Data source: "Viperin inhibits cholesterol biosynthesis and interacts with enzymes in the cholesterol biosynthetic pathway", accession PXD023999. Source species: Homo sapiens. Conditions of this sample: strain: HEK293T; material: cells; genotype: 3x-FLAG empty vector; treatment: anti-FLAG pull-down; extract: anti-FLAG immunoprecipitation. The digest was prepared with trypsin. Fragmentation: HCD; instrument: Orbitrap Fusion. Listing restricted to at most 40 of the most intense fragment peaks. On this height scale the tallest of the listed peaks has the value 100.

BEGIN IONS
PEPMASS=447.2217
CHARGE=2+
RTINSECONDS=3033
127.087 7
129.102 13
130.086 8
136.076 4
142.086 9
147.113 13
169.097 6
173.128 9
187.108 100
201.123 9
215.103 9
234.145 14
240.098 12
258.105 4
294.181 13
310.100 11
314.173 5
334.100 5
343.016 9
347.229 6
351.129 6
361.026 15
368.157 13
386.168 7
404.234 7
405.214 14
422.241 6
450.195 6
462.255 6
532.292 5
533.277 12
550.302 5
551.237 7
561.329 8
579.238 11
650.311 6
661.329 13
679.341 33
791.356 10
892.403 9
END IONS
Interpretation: DVEQQFK (prob. 99%)
Modifications: none
Chemical formula: C39H60N10O14
Monoisotopic mass: 892.4290 Da
Bond coverage: 5 of 6
From protein: DNA replication licensing factor MCM6 (MCM6, Q14566)
Location: 167-173
Taxon: Homo sapiens
Marked peaks:
129.102 y1-H2O
130.086 y1-NH3
147.113 y1
187.108 a2
215.103 b2
294.181 y2
368.157 int EQQ-H2O
386.168 int EQQ
405.214 y3-NH3
422.241 y3
533.277 y4-NH3
550.302 y4
661.329 y5-H2O
679.341 y5